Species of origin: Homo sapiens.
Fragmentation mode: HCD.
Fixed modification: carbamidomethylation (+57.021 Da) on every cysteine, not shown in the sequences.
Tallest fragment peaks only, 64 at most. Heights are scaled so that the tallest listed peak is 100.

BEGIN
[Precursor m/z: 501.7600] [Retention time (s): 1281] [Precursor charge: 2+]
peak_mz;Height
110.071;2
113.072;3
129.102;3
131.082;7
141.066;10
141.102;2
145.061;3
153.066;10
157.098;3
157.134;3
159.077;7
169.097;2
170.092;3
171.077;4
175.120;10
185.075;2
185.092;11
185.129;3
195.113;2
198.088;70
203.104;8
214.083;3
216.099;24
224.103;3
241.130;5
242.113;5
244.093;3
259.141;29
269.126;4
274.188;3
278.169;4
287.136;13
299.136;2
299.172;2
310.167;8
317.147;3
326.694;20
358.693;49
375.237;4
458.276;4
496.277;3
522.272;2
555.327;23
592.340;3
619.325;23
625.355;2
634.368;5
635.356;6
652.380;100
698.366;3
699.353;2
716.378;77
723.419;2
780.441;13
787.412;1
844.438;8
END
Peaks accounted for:
175.120 y1 +R
274.188 y2 +V
375.237 y3 +T
522.272 y4 +M(ox)
619.325 y5 +P
310.167 y5++
716.378 y6 +P
358.693 y6++
787.412 y7 +A
844.438 y8 +G
159.077 b2 +AS
216.099 b3 +G
287.136 b4 +A
458.276 y4-CH4SO
555.327 y5-CH4SO
278.169 y5-CH4SO++
652.380 y6-CH4SO
698.366 y6-H2O
699.353 y6-NH3
326.694 y6-CH4SO++
723.419 y7-CH4SO
780.441 y8-CH4SO
141.066 b2-H2O
198.088 b3-H2O
269.126 b4-H2O
131.082 a2
259.141 a4
141.102 AP-CO internal
145.061 SG internal
169.097 AP internal
195.113 PP internal
Call: ASGAPPM(ox)TVR (very likely)
Elemental formula: C41H71N13O14S | Monoisotopic mass: 1001.4964 Da | Precursor error: +9.0 ppm | Intensity explained: 84% | Organism: Homo sapiens | Order not shown by the fragments: A1-S2